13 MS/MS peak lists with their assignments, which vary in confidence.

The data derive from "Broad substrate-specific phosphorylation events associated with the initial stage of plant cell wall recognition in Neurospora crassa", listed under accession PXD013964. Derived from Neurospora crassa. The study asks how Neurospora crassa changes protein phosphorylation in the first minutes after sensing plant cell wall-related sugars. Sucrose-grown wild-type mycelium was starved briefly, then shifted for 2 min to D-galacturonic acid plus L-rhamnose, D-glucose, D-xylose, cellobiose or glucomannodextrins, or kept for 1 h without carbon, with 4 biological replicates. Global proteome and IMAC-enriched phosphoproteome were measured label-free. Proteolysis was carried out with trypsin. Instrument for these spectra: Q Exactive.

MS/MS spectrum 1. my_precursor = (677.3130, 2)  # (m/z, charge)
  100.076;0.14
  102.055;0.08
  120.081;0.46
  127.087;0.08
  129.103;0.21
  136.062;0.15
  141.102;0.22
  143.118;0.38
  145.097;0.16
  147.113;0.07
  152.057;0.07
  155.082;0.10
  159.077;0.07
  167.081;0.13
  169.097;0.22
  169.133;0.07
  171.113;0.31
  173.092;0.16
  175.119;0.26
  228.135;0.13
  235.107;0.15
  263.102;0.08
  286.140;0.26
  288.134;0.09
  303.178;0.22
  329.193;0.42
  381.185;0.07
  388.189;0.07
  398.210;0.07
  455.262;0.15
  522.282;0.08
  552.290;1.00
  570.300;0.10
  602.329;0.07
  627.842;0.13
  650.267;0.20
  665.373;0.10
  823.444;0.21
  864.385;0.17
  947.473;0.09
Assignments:
- y(1) +R, 175.119
- y(3) +PG, 329.193
- y(6) +PGS[+79.9663], 650.267
- b(2) +GL, 171.113
- b(3) +D, 286.140
- y(6)-H3PO4, 552.290
- y(7)-H3PO4, 665.373
- y(9)-H3PO4, 823.444
- a(2), 143.118
- int PG-CO, 127.087
- int PG, 155.082
- int GT, 159.077
- int DF-CO, 235.107
- int DF, 263.102
- immonium F, 120.081
Interpretation: GLDFGTIPGS[+79.9663]PGR
Probability correct: 99%
Molecular formula: C56H89N16O21P | Error: -0.8 ppm | Intensity explained: 57% | Neutral mass: 1352.611 Da

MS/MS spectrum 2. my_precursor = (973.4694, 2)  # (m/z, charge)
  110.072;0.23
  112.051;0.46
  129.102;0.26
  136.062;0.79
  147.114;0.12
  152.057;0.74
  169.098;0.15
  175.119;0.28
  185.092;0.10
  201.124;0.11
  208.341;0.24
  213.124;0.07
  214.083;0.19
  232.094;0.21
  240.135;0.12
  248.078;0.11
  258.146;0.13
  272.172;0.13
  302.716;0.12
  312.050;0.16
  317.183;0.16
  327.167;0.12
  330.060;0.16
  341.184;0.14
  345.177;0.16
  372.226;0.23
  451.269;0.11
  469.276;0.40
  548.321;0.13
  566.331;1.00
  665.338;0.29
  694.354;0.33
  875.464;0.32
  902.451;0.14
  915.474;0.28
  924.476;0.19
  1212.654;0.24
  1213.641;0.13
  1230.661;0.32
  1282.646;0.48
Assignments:
- y(1) +K, 147.114
- y(4) +PGA, 372.226
- y(5) +P, 469.276
- y(6) +P, 566.331
- b(3) +SSG, 232.094
- b(4) +L, 345.177
- b(13), 1213.641
- y(1)-H2O, 129.102
- y(2)-NH3, 201.124
- y(3)-NH3, 258.146
- y(13)-H3PO4, 1230.661
- b(3)-H2O, 214.083
- b(4)-H2O, 327.167
- b(14)-H3PO4, 1282.646
- a(4), 317.183
- precursor-H3PO4 2+, 924.476
Interpretation: SSGLSSVPASRPSS[+79.9663]PPPGAK
Probability correct: 85%
Not ruled out: something unlisted (15%)
Molecular formula: C79H133N24O31P | Error: -3.3 ppm | Intensity explained: 42% | Neutral mass: 1944.924 Da

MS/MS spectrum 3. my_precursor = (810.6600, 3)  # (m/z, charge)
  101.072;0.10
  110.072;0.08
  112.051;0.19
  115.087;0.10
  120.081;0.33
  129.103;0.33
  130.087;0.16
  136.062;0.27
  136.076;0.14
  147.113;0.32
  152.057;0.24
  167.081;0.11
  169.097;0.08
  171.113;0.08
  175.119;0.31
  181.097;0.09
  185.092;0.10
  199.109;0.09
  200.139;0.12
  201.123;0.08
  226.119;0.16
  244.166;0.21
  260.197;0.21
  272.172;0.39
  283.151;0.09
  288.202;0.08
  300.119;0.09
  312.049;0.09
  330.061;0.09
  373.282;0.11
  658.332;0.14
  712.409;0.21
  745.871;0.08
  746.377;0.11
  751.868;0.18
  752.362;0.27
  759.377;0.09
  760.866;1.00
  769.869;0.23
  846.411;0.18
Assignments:
- y(1) +R, 175.119
- y(2) +P, 272.172
- y(6), 658.332
- y(7) +T, 759.377
- y(8) +S, 846.411
- a(2), 101.072
- int PSD, 300.119
- immonium F, 120.081
Interpretation: GAS[+79.9663]PSDFGT[+79.9663]PTSATFSTGQNSPR
Probability correct: 10%
Not ruled out: GASPSDFGT[+79.9663]PTSAT[+79.9663]FSTGQNSPR (5%); GAS[+79.9663]PSDFGTPTSAT[+79.9663]FSTGQNSPR (5%); GASPSDFGT[+79.9663]PTS[+79.9663]ATFSTGQNSPR (5%); something unlisted (75%)
Neutral mass: 2428.958 Da

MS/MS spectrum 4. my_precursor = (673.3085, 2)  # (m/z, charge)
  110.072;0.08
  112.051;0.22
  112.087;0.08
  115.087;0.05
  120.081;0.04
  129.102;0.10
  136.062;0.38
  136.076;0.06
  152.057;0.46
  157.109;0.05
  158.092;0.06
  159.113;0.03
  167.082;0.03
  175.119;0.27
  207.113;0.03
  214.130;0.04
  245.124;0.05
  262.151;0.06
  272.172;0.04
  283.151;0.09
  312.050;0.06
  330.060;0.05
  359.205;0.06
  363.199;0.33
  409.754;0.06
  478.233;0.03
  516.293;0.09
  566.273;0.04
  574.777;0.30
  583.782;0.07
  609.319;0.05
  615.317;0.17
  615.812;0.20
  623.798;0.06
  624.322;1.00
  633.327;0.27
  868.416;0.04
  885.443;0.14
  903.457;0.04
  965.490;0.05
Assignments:
- y(1) +R, 175.119
- y(2) +S, 262.151
- y(3) +T, 363.199
- y(9), 965.490
- b(2) +RG, 214.130
- y(1)-H2O, 157.109
- y(1)-NH3, 158.092
- y(2)-NH3, 245.124
- b(3)-H3PO4, 283.151
- b(9)-H3PO4, 885.443
- precursor-H3PO4 2+, 624.322
- immonium R-NH3, 112.087
Interpretation: RGS[+79.9663]SSLSIDTSR
Probability correct: 95%
Molecular formula: C49H89N18O24P | Error: -0.8 ppm | Intensity explained: 42% | Neutral mass: 1344.602 Da

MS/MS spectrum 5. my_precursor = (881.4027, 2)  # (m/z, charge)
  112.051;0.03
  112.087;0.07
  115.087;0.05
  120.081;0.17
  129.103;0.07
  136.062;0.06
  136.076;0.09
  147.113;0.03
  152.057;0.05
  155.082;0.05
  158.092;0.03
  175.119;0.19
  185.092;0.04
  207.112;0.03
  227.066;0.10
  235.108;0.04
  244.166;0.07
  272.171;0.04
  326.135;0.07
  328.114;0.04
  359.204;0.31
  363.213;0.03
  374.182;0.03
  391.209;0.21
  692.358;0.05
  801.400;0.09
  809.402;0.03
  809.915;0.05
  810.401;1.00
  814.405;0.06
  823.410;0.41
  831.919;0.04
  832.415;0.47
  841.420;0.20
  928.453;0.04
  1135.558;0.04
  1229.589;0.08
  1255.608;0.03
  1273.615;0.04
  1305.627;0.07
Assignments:
- y(1) +R, 175.119
- y(3) +PS, 359.204
- b(2) +YA, 235.108
- b(3) +R, 391.209
- b(6) +PGF, 692.358
- b(11), 1135.558
- y(1)-NH3, 158.092
- y(13)-H3PO4, 1273.615
- b(3)-NH3, 374.182
- b(13)-H3PO4, 1305.627
- a(2), 207.112
- a(3), 363.213
- precursor-H3PO4 2+, 832.415
- immonium R-NH3, 112.087
- immonium F, 120.081
- immonium Y, 136.076
Interpretation: YARPGFPSSTATS[+79.9663]PSR
Probability correct: 80%
Not ruled out: YARPGFPSSTAT[+79.9663]SPSR (5%); something unlisted (15%)
Neutral mass: 1760.791 Da

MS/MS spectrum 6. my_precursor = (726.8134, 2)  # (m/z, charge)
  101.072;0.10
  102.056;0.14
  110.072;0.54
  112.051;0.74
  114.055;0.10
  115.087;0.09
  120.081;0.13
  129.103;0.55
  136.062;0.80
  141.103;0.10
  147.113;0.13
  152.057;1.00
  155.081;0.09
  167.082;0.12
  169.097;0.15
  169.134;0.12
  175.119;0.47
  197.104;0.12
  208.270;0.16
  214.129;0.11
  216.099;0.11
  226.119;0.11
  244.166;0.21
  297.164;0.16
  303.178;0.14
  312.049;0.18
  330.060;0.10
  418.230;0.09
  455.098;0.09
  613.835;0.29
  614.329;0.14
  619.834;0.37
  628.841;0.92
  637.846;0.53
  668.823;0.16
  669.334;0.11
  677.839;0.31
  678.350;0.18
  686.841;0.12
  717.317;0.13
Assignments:
- y(1) +R, 175.119
- b(2) +GR, 214.129
- b(2)-NH3, 197.104
- b(3)-H3PO4, 297.164
- precursor-H3PO4 2+, 677.839
Interpretation: GRT[+79.9663]S[+79.9663]SLTINSTR
Probability correct: 15%
Not ruled out: GRT[+79.9663]SSLTINS[+79.9663]TR (10%); GRT[+79.9663]SSLT[+79.9663]INSTR (10%); GRT[+79.9663]SS[+79.9663]LTINSTR (5%); something unlisted (60%)
Neutral mass: 1451.612 Da

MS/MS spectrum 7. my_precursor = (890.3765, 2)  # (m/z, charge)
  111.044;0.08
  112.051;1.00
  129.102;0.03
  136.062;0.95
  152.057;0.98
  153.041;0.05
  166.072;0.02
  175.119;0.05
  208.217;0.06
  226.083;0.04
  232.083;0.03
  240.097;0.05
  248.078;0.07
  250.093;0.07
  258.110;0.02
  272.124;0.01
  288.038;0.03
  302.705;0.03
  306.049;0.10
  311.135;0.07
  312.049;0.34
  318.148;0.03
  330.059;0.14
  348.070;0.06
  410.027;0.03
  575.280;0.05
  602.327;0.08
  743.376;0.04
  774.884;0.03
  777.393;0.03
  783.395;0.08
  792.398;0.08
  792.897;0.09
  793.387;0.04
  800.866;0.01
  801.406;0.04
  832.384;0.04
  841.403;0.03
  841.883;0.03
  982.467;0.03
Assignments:
- y(1) +R, 175.119
- y(6), 602.327
- b(7), 743.376
- precursor-H3PO4 2+, 841.403
Interpretation: NGSLRSQSS[+79.9663]T[+79.9663]PTAASR
Probability correct: 20%
Not ruled out: NGSLRSQS[+79.9663]ST[+79.9663]PTAASR (15%); NGSLRSQS[+79.9663]S[+79.9663]TPTAASR (10%); something unlisted (55%)
Neutral mass: 1778.738 Da

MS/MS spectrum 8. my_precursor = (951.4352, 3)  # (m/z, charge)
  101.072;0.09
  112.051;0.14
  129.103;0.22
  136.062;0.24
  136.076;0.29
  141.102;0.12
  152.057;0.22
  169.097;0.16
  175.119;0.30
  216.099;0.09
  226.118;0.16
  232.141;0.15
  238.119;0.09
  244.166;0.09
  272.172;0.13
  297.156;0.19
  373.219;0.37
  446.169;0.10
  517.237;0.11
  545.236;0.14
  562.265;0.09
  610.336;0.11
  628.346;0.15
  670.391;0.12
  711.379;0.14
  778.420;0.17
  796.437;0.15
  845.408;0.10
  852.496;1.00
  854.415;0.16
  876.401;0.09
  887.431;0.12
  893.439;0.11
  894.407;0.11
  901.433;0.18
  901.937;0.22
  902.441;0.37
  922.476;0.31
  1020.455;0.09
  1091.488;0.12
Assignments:
- y(1) +R, 175.119
- y(3) +PT, 373.219
- y(6) +GPT, 628.346
- y(8) +PA, 796.437
- y(10) +GS[+79.9663], 1020.455
- b(6), 562.265
- y(6)-H2O, 610.336
- y(8)-H2O, 778.420
- y(10)-H3PO4, 922.476
- b(5)-NH3, 446.169
- b(6)-NH3, 545.236
- int PAG, 226.118
- int PAQ, 297.156
- immonium Q, 101.072
- immonium Y, 136.076
Interpretation: GGAYNVATTNPAQASSDNLGS[+79.9663]PAGPTPTR
Probability correct: 45%
Not ruled out: GGAYNVATTNPAQASSDNLGSPAGPT[+79.9663]PTR (15%); something unlisted (40%)
Neutral mass: 2851.284 Da

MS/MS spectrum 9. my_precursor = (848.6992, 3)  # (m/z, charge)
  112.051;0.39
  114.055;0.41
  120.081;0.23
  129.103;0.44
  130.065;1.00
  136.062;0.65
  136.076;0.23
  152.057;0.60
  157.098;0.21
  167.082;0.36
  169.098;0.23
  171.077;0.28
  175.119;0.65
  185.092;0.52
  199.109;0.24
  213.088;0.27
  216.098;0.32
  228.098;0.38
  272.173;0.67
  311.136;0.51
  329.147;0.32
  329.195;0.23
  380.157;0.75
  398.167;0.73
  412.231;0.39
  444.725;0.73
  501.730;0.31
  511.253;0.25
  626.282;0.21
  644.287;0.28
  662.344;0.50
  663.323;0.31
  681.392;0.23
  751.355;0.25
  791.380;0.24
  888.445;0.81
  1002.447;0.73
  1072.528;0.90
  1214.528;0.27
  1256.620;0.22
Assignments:
- y(1) +R, 175.119
- y(2) +P, 272.173
- y(6), 662.344
- y(7) +E, 791.380
- y(8) +P, 888.445
- y(8) 2+, 444.725
- y(10) +PS, 1072.528
- y(12) +PS, 1256.620
- b(1) +[+42.0106]-A, 114.055
- b(2) +N, 228.098
- b(3) +T, 329.147
- b(6) +SLD, 644.287
- y(13)-H3PO4 2+, 663.323
- b(3)-H2O, 311.136
- b(4)-H2O, 398.167
- b(5)-H2O, 511.253
- b(6)-H2O, 626.282
- int PS-CO, 157.098
- int PS-H2O, 167.082
- int PS, 185.092
- int TP, 199.109
- int NT, 216.098
Interpretation: [+42.0106]-ANTSLDMASSTS[+79.9663]PSPSPESTTTPR
Probability correct: 75%
Not ruled out: [+42.0106]-ANTSLDMASSTSPS[+79.9663]PSPESTTTPR (15%)
Neutral mass: 2543.076 Da

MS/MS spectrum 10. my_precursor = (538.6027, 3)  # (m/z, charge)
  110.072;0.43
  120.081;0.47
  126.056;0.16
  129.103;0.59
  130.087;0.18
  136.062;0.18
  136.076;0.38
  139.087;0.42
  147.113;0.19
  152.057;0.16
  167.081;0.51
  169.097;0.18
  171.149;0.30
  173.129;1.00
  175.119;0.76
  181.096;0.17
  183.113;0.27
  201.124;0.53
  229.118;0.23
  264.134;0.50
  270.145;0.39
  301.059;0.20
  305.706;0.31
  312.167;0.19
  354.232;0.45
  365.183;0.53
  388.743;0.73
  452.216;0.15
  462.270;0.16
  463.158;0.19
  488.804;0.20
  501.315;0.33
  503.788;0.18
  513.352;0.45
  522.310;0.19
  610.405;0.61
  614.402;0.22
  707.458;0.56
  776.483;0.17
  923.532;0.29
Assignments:
- y(1) +K, 147.113
- y(4) +TRP, 501.315
- y(5) +I, 614.402
- y(8) +PPD, 923.532
- y(8) 2+, 462.270
- b(2) +LD, 229.118
- y(1)-H2O, 129.103
- y(1)-NH3, 130.087
- y(9)-H3PO4 2+, 503.788
- a(2), 201.124
Interpretation: LDPPST[+79.9663]PPDITRPK
Probability correct: 85%
Not ruled out: something unlisted (15%)
Molecular formula: C68H113N18O25P | Error: +0.1 ppm | Intensity explained: 21% | Neutral mass: 1612.786 Da

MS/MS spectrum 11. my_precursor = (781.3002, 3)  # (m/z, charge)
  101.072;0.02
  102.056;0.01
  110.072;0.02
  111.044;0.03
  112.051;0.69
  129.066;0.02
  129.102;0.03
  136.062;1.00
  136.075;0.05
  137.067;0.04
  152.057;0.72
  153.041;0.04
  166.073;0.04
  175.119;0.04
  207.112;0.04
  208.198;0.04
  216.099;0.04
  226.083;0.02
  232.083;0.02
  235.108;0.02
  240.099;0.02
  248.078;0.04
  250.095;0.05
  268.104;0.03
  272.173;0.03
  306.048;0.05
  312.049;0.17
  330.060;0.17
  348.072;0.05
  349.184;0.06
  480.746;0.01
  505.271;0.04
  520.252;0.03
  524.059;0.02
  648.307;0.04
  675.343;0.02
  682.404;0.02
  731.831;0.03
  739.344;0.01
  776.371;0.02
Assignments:
- y(1) +R, 175.119
- y(3) +SS, 349.184
- y(5) +GV, 505.271
- y(7) +SM[+15.9949], 739.344
- b(4), 520.252
- b(5) +Q, 648.307
- b(6) +Q, 776.371
- y(7)-CH4SO, 675.343
- immonium Q, 101.072
- immonium E, 102.056
- immonium Y, 136.075
Interpretation: RYAEQQGS[+79.9663]DDEDESM[+15.9949]GVSSR
Probability correct: 80%
Not ruled out: RYAEQQGSDDEDES[+79.9663]M[+15.9949]GVSSR (10%)
Neutral mass: 2340.879 Da

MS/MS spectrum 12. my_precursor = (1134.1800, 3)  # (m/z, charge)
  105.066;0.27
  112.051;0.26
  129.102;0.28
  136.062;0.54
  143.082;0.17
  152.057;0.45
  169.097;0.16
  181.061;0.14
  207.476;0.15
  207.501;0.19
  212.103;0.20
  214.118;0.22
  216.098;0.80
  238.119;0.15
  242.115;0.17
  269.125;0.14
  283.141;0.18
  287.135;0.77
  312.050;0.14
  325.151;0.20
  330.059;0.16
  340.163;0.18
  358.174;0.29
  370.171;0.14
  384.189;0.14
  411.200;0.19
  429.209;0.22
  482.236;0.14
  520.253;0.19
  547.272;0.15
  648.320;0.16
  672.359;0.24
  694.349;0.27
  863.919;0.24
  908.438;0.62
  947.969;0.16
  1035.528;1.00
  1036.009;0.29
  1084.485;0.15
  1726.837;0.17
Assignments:
- y(5), 547.272
- y(6) +T, 648.320
- y(8) +PY, 908.438
- y(16), 1726.837
- y(16) 2+, 863.919
- y(18) 2+ +PA, 947.969
- b(2) +SQ, 216.098
- b(3) +A, 287.135
- b(4) +A, 358.174
- b(5) +A, 429.209
- y(1)-H2O, 129.102
- b(3)-H2O, 269.125
- b(4)-H2O, 340.163
- b(5)-H2O, 411.200
- b(6)-H2O, 482.236
- int AAA, 214.118
- int APN, 283.141
Interpretation: SQAAAASGASSPAPNAS[+79.9663]PAPASSAYNKPYTGDVEK
Probability correct: 50%
Not ruled out: SQAAAASGASS[+79.9663]PAPNASPAPASSAYNKPYTGDVEK (30%); SQAAAASGAS[+79.9663]SPAPNASPAPASSAYNKPYTGDVEK (10%); something unlisted (10%)
Neutral mass: 3399.518 Da

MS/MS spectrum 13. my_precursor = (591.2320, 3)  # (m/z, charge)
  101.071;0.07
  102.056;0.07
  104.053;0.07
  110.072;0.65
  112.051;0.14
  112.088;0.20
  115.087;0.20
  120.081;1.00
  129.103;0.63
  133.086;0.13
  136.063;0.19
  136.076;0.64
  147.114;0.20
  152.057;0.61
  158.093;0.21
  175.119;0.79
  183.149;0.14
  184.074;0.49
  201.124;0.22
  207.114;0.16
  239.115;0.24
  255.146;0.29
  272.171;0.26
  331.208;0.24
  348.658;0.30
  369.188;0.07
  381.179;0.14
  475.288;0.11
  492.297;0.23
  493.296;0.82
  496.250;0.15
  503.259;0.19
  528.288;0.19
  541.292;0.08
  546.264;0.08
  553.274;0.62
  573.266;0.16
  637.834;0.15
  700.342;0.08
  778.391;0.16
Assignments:
- y(1) +R, 175.119
- y(4) +SSF, 496.250
- y(5) +G, 553.274
- y(6) +F, 700.342
- b(2) +TH, 239.115
- y(1)-NH3, 158.093
- immonium M, 104.053
- immonium H, 110.072
- immonium R-NH3, 112.088
- immonium F, 120.081
Interpretation: THTTMS[+79.9663]MDSFGSSFR
Probability correct: 30%
Not ruled out: THTTMSMDS[+79.9663]FGSSFR (30%); THTT[+79.9663]MSMDSFGSSFR (15%); THT[+79.9663]TMSMDSFGSSFR (10%)
Neutral mass: 1770.674 Da